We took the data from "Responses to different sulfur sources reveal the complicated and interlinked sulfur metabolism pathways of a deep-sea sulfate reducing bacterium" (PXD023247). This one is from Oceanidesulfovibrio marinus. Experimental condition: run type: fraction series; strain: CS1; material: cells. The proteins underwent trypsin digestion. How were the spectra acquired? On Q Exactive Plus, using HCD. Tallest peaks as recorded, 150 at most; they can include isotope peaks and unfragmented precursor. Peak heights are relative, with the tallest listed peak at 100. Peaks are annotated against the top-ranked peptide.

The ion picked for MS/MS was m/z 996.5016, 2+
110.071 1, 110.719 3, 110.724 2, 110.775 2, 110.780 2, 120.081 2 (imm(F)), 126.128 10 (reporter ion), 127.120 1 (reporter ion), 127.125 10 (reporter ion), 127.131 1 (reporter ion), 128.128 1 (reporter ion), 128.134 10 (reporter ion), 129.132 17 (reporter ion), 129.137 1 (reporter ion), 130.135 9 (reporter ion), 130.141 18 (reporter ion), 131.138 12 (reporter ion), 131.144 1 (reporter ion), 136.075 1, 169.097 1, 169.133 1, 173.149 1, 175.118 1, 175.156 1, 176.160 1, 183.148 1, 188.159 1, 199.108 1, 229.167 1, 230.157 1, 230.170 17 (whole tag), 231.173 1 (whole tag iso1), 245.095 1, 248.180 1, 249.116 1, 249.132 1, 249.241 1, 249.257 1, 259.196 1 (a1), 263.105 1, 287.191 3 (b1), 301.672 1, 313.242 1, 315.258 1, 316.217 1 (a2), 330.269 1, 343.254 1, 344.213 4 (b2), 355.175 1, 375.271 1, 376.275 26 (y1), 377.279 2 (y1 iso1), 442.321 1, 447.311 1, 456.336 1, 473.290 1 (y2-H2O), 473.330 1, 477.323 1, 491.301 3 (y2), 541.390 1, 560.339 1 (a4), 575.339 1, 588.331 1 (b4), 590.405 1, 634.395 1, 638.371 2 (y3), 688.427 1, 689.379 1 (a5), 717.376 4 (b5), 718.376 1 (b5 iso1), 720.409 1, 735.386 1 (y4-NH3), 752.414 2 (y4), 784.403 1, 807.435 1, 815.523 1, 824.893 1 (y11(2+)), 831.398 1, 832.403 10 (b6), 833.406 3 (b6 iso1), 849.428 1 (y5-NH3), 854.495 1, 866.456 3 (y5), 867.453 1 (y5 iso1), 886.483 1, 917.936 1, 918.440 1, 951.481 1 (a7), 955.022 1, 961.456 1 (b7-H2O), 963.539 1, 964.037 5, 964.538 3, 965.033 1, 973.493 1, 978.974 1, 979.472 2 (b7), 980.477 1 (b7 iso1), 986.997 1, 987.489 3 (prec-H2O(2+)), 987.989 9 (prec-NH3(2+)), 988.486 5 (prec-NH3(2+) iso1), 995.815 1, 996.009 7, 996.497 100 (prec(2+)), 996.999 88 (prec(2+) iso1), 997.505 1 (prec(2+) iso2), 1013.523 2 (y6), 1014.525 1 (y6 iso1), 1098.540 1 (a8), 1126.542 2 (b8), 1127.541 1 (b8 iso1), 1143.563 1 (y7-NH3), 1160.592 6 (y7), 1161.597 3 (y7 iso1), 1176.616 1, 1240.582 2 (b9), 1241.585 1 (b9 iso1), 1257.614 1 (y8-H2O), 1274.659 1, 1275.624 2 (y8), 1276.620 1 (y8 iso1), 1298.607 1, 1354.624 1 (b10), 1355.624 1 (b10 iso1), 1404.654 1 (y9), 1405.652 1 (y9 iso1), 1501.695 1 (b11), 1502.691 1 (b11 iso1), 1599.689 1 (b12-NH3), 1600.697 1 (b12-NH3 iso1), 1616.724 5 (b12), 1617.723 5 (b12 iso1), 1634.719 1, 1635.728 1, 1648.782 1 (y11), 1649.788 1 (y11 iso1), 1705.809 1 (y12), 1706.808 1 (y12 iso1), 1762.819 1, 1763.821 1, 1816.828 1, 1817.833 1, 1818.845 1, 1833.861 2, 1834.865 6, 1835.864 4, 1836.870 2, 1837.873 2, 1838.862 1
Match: (tmt)-GGPFEDFFNNFDK(tmt)
Match confidence: 99%
Elemental formula: C88[13C]8H132N18[15N]2O26
Bond coverage: 11 of 12
Protein match: Probable periplasmic serine endoprotease DegP-like (DQK91_11640, A0A6P1ZI47)
Observed mass: 1990.989 Da